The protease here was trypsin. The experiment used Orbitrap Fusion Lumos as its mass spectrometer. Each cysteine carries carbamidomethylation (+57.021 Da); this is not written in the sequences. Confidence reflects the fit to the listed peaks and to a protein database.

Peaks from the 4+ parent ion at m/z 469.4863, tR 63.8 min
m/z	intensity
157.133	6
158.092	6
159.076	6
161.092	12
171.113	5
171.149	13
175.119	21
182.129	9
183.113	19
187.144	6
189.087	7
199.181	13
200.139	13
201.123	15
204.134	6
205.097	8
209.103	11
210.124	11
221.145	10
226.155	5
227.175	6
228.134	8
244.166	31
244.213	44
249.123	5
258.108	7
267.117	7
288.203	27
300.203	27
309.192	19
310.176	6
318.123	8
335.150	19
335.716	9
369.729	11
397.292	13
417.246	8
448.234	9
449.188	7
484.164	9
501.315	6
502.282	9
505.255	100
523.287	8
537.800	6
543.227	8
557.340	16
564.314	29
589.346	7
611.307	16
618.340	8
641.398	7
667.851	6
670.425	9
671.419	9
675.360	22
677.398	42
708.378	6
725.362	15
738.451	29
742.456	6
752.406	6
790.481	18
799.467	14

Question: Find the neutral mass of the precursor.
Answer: The calculation (m/z − 1.00728) × 4 returns 1873.916 Da.

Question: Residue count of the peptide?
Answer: The peptide is 15 residues long.

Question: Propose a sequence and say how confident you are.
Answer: STAHM[Oxidation]QFEHIIFEIR
Estimated probability: 99%
Close rivals: none

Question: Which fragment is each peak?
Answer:
y1	175.119
y2	288.203
y3	417.246
y4	564.314
y5	677.398
y6	790.481
b2	189.087
b9^2	543.227
y1-17	158.092
a2	161.092